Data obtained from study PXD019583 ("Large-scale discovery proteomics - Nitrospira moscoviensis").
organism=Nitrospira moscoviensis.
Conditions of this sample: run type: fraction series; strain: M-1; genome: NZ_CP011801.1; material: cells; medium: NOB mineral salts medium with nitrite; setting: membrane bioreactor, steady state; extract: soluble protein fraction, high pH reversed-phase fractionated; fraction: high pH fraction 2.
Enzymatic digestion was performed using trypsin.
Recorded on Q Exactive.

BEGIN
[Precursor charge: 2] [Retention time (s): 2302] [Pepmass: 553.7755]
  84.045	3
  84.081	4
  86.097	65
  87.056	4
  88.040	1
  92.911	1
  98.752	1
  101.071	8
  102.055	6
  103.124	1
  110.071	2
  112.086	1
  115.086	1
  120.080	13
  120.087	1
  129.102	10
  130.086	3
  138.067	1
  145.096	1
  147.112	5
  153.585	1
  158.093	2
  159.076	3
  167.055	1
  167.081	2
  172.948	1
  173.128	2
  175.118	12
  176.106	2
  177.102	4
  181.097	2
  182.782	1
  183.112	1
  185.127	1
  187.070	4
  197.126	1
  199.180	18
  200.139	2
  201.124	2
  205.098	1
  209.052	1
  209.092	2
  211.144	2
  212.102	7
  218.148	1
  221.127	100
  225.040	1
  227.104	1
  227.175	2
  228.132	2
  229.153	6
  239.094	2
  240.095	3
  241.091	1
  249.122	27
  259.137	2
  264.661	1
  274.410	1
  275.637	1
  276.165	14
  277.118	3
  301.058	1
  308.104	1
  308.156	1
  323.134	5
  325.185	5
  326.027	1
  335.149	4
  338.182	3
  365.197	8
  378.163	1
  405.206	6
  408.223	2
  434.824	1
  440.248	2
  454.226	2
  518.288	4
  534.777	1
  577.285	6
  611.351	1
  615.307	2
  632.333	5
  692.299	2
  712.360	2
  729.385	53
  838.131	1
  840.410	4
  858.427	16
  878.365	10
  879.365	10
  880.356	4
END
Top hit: TFEPNLETR
Estimated probability: 0.99
Mods: none
Formula: C48H75N13O17
Calculated mass: 1105.5404 Da
Mass error: -3.6 ppm
Intensity explained: 68%
Bonds covered: 7 of 8
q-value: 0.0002
Protein's organism: Nitrospira moscoviensis
Order not fixed by the main ion series: T1-F2
Fragment ions:
175.118	y1 +R
276.165	y2 +T
405.206	y3 +E
518.288	y4 +L
632.333	y5 +N
729.385	y6 +P
365.197	y6 2+
858.427	y7 +E
249.122	b2 +TF
378.163	b3 +E
158.093	y1-NH3
259.137	y2-NH3
615.307	y5-NH3
308.156	y5-NH3 2+
712.360	y6-NH3
840.410	y7-H2O
221.127	a2
200.139	int(NL-CO)
212.102	int(PN)
228.132	int(NL)
277.118	int(FE)
325.185	int(PNL)
454.226	int(EPNL)
84.045	immonium E-H2O
86.097	immonium L/I
87.056	immonium N
102.055	immonium E
112.086	immonium R-NH3
120.080	immonium F